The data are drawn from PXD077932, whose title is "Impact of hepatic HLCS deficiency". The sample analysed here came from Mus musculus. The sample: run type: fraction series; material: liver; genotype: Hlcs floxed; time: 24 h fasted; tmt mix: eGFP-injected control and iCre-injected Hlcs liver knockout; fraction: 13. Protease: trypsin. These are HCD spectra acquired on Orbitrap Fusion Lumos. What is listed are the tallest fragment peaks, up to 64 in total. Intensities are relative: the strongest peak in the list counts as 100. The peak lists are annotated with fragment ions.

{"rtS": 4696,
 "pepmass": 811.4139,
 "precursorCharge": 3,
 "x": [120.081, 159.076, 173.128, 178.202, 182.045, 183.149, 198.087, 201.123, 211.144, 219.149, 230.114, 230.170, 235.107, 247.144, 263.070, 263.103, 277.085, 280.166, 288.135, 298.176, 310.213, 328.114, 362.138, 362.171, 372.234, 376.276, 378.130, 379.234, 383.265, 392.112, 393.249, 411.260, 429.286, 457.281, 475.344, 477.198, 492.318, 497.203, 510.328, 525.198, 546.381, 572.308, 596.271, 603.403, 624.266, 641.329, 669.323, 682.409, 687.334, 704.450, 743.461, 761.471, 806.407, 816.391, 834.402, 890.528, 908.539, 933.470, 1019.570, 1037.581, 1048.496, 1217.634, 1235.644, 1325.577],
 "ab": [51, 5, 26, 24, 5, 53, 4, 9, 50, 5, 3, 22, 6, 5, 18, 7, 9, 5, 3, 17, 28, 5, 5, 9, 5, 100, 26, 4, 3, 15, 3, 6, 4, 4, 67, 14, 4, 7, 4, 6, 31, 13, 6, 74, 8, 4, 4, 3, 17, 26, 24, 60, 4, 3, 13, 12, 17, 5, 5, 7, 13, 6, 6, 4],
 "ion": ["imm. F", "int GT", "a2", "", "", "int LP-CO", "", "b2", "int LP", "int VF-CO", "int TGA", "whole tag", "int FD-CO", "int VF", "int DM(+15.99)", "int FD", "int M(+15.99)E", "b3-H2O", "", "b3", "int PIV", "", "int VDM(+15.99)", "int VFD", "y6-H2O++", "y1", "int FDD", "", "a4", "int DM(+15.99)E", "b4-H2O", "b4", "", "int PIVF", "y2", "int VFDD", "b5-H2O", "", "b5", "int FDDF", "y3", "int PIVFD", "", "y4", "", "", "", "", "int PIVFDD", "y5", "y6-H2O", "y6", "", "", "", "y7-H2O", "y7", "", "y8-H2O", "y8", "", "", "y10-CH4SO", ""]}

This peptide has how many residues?
Number of residues: 20.

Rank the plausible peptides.
SLPIVFDDFVDM(+15.99)EFGTGAVK(+229.16) - high